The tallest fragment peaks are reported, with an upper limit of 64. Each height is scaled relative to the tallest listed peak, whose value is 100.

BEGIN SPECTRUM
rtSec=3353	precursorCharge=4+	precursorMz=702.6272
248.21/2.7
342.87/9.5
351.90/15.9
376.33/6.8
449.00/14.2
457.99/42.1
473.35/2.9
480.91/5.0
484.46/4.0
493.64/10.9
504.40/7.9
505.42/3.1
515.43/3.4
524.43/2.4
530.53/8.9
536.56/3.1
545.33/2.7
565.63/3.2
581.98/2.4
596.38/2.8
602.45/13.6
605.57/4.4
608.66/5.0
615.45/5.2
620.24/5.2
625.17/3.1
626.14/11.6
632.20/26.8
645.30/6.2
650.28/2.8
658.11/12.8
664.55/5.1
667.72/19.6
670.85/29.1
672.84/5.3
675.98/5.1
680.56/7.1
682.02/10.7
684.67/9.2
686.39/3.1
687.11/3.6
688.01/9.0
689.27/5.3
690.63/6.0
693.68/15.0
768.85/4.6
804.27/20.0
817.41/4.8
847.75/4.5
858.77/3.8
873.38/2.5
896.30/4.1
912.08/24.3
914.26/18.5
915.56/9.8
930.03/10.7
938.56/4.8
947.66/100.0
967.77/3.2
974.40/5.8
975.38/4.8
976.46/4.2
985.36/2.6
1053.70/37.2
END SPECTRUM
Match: [TMT6plex]-SEVLSQSSDSK[TMT6plex]SEAPDPTQK[TMT6plex] - 0.99
Modified residues: a TMT 6/10/11-plex tag on the N-terminus, a TMT 6/10/11-plex tag on K11 and a TMT 6/10/11-plex tag on K20; Mass error: -0.3 ppm; Share of listed intensity explained: 45%; Cleavages seen: 8 of 19; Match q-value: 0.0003; Neutral mass: 2806.480 Da; Order taken from the database: S1-L4, S5-Q6, S7-S10, S12-E13, P17-K20
Peak annotations: 351.90 = y4++, 817.41 = y5, 914.26 = y6, 457.99 = y6++, 985.36 = y7, 967.77 = y14++, 658.11 = b4, 873.38 = b6, 625.17 = b10++, 804.27 = b11++, 912.08 = b13++, 947.66 = b14++, 1053.70 = b16++, 896.30 = y6-H2O

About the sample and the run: Sampled organism(s): Homo sapiens. The sample: run type: fraction series; material: hiPSC-derived pancreatic endocrine cells and adult pancreatic islets (mixed in TMT pool); extract: basic pH reversed-phase peptide fraction. The peptides result from digestion with trypsin. Spectra from Orbitrap Fusion, fragmentation method CID. Fragment m/z values are accurate only to about 0.5.